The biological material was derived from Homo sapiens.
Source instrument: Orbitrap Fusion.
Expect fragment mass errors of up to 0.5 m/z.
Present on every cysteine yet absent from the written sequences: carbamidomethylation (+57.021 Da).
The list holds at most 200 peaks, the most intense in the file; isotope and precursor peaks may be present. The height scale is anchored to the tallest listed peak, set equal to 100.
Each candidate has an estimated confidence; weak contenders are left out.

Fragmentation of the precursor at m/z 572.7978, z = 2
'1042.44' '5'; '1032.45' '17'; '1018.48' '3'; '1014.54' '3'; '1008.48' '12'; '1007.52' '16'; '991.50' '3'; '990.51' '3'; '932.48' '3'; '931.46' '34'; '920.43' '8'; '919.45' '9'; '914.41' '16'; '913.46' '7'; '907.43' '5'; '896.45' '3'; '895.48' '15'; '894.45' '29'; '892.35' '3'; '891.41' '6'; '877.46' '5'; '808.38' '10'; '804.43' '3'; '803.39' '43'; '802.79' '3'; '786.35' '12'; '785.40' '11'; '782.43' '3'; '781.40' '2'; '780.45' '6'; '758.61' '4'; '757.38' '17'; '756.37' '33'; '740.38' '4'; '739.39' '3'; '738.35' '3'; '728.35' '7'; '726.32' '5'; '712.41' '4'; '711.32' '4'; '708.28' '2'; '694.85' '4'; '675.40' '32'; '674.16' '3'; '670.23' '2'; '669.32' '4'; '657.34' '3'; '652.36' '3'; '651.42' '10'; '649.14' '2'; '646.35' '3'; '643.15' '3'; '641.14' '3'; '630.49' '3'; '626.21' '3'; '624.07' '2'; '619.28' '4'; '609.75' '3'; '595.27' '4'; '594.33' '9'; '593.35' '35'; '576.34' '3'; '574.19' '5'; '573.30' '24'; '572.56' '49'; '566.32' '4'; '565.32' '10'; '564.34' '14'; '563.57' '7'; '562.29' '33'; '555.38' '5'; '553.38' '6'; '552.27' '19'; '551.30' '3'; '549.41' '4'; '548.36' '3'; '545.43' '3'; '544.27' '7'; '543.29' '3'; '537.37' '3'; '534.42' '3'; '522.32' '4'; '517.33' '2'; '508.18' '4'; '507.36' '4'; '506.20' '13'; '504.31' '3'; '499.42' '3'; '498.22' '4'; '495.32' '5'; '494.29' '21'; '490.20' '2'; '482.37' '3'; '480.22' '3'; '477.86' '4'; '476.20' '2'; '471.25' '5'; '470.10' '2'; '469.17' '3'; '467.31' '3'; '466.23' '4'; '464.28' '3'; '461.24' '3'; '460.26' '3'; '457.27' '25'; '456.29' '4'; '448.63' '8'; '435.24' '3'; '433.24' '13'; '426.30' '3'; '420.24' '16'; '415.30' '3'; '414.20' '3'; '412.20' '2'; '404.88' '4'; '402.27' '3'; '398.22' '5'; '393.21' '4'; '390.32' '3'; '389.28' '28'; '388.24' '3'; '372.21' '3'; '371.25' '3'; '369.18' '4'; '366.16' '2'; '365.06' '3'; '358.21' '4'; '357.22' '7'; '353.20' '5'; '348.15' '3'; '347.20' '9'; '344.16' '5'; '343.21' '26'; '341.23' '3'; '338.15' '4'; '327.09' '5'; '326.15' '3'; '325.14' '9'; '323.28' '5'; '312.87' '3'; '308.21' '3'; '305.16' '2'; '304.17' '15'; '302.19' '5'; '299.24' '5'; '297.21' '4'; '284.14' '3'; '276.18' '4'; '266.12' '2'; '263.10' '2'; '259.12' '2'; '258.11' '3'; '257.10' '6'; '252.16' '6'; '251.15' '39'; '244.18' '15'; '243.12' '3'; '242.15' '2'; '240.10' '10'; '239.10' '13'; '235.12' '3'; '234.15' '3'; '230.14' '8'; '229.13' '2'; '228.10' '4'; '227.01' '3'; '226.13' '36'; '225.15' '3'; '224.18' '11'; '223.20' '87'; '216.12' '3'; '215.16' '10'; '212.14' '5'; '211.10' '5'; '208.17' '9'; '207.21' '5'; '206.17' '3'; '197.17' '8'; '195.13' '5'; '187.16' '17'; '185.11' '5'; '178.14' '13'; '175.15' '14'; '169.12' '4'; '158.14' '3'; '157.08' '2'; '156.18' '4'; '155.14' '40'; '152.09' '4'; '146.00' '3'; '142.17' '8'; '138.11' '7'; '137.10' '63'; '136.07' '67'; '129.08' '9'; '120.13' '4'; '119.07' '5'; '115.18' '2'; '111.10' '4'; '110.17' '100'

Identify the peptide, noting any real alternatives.
1) HINEVYYAK(+8) (confident)

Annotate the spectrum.
m/z 155.14: y1
m/z 226.13: y2
m/z 389.28: y3
m/z 552.27: y4
m/z 651.42: y5
m/z 780.45: y6
m/z 894.45: y7
m/z 1007.52: y8
m/z 251.15: b2
m/z 494.29: b4
m/z 593.35: b5
m/z 756.37: b6
m/z 919.45: b7
m/z 208.17: y2-H2O
m/z 347.20: b3-H2O
m/z 476.20: b4-H2O
m/z 738.35: b6-H2O
m/z 739.39: b6-NH3
m/z 223.20: a2
m/z 136.07: imm. Y
m/z 390.32: y3 iso1
m/z 495.32: b4 iso1
m/z 553.38: y4 iso1
m/z 594.33: b5 iso1
m/z 652.36: y5 iso1
m/z 757.38: b6 iso1
m/z 781.40: y6 iso1
m/z 895.48: y7 iso1
m/z 1008.48: y8 iso1